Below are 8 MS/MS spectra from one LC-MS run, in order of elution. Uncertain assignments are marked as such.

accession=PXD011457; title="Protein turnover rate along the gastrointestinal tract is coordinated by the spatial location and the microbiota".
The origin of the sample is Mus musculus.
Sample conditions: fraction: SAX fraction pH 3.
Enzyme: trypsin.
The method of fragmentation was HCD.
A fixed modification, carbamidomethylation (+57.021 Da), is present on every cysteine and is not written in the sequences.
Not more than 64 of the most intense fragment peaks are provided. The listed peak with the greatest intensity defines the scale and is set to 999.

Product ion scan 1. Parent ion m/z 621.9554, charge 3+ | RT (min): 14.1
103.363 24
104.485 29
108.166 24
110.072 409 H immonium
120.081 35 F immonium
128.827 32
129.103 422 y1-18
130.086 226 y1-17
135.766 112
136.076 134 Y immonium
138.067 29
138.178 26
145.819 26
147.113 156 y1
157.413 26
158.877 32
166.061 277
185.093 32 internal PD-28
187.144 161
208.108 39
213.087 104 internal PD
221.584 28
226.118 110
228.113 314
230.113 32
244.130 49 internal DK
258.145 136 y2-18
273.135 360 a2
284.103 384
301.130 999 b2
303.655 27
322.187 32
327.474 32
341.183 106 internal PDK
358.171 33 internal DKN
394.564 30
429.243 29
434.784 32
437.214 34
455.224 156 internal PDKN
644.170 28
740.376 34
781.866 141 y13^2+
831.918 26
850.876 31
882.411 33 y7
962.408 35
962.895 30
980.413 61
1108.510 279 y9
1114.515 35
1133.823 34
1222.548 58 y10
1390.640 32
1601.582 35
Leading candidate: YHPDKNPEGRDMFEK isolated at M+1 - probable
Chemical formula: C81H119N23O26S; Share of listed intensity explained: 63%; From protein: DnaJ heat shock protein family (Hsp40) member C13 (Dnajc13, D4AFX7); Measured neutral mass: 1862.844 Da (M+1 peak)

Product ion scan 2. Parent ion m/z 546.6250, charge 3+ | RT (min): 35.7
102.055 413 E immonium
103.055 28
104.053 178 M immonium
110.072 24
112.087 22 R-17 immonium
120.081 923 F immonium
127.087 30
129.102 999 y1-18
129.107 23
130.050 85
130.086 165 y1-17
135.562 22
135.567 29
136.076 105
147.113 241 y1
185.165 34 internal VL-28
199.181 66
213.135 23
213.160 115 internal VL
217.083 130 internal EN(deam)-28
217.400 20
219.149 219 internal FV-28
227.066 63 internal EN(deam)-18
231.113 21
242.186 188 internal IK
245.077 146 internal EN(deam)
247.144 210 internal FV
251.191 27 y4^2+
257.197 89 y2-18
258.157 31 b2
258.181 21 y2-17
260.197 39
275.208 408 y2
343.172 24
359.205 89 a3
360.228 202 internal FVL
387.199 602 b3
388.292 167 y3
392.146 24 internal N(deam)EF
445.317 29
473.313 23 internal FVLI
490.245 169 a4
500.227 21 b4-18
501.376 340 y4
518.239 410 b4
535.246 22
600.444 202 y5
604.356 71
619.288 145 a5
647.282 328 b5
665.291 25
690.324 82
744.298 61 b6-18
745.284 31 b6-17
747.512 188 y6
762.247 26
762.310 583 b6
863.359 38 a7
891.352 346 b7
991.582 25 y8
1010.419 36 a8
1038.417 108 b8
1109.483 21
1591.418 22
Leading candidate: RTEMEN(deam)EFVLIKK - secure
Chemical formula: C72H120N18O23S; Share of listed intensity explained: 91%; From protein: Keratin, type II cytoskeletal 8 (Krt8, P11679); Measured neutral mass: 1636.853 Da

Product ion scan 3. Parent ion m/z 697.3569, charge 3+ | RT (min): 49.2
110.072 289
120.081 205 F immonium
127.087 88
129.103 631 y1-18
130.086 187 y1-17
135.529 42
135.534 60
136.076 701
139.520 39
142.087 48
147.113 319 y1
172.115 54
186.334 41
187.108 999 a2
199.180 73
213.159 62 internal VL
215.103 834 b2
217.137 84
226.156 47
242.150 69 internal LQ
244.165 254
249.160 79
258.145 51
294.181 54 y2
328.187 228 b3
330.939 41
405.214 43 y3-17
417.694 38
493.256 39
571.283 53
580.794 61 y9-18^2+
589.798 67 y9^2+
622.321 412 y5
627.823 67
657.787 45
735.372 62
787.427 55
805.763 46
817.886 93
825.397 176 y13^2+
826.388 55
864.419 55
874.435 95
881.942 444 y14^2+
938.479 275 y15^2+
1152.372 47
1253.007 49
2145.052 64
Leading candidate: DVLLQVEDERRN(deam)AEQFK - uncertain / DVLLQVEDERR(cit)NAEQFK - outside chance
The doubt is over which residue is modified.
Measured neutral mass: 2089.049 Da

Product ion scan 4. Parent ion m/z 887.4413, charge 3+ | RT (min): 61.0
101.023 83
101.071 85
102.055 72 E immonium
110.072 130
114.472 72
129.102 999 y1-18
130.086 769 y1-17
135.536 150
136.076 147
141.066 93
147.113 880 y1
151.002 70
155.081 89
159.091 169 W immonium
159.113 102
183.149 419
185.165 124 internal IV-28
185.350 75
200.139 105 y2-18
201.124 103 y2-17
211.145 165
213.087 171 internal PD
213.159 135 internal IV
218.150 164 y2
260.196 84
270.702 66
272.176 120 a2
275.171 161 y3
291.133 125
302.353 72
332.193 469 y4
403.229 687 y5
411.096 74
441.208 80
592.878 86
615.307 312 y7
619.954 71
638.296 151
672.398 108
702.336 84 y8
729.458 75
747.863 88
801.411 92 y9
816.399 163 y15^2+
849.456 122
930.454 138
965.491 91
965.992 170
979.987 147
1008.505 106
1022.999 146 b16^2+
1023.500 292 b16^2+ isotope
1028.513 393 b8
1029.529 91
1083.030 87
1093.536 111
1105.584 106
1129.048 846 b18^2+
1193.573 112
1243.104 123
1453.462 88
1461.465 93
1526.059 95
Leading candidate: WIRENISEWRNCTIVSPDAGGAK isolated at M+1 - probable
Chemical formula: C115H179N35O36S; Share of listed intensity explained: 63%; Measured neutral mass: 2659.302 Da (M+1 peak)

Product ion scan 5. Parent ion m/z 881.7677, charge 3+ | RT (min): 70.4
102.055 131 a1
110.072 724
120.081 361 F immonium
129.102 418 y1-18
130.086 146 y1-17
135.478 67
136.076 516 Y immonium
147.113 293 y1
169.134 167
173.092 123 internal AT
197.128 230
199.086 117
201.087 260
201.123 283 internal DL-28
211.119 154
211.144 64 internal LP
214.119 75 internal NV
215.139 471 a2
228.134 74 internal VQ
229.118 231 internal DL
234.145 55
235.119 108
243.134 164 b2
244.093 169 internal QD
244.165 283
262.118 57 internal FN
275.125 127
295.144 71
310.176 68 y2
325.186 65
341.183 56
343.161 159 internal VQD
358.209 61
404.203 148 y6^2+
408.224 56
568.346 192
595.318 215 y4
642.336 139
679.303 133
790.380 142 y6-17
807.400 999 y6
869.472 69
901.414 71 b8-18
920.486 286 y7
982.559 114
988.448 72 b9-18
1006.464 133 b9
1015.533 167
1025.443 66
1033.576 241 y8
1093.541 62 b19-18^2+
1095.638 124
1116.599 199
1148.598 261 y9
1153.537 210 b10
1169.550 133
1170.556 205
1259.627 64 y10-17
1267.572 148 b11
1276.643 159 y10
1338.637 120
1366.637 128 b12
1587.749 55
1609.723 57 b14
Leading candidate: ELATCRSTSFNVQDLLPDREYK isolated at M+1 - secure
Chemical formula: C113H180N32O39S; Share of listed intensity explained: 63%; From protein: Myosin light chain kinase, smooth muscle (Mylk, Q6PDN3); Measured neutral mass: 2642.281 Da (M+1 peak)

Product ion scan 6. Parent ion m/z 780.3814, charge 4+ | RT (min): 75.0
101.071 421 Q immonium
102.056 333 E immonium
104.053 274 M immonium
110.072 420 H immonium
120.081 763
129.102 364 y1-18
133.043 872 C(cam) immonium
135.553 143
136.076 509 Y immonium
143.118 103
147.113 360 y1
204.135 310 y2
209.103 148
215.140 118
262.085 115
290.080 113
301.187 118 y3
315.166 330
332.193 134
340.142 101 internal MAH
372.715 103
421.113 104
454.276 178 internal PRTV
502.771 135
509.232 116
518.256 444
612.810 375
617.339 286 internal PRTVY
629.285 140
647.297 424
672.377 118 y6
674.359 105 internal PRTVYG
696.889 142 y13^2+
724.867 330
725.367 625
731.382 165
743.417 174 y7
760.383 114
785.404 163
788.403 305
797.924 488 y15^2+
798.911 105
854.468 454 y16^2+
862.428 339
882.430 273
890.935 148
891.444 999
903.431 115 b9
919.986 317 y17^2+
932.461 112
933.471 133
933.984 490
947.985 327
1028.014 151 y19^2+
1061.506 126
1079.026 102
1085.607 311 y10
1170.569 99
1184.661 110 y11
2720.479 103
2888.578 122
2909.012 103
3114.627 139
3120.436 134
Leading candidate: DPRTVYGGGCSEMLMAHAVTQLANRTPGK isolated at M+1 - probable
Chemical formula: C130H213N41O42S3; Share of listed intensity explained: 43%; From protein: T-complex protein 1 subunit beta (Cct2, P80314); Measured neutral mass: 3117.496 Da (M+1 peak)

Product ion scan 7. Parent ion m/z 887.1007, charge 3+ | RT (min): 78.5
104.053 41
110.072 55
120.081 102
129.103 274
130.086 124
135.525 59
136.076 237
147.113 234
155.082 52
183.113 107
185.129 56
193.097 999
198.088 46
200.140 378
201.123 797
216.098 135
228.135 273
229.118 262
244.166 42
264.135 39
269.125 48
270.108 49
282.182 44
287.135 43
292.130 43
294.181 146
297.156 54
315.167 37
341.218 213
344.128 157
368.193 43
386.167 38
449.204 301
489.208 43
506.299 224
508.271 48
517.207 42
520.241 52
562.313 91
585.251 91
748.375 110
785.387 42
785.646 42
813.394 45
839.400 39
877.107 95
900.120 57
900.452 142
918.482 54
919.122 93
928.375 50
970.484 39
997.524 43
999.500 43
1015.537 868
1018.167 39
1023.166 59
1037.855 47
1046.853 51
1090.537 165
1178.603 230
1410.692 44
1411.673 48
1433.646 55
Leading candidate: unknown
Measured neutral mass: 2658.280 Da

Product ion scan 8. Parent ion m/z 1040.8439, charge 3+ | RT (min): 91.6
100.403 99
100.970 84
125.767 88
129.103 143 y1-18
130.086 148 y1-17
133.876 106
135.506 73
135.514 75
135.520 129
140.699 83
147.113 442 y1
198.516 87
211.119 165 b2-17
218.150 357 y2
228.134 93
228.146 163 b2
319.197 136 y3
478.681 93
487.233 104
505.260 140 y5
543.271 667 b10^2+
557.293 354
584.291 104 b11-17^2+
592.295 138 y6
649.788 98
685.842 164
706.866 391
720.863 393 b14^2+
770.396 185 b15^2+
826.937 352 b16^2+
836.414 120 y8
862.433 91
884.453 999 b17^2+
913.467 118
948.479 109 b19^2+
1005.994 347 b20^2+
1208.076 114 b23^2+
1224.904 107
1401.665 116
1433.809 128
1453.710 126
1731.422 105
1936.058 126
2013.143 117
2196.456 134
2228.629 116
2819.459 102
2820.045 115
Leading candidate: ARPTRAETSDVANAVLDGADCIMLSGETAK isolated at M+1 - secure
Chemical formula: C127H215N39O48S2; Share of listed intensity explained: 59%; From protein: Pyruvate kinase PKLR (Pklr, P53657); Measured neutral mass: 3119.510 Da (M+1 peak)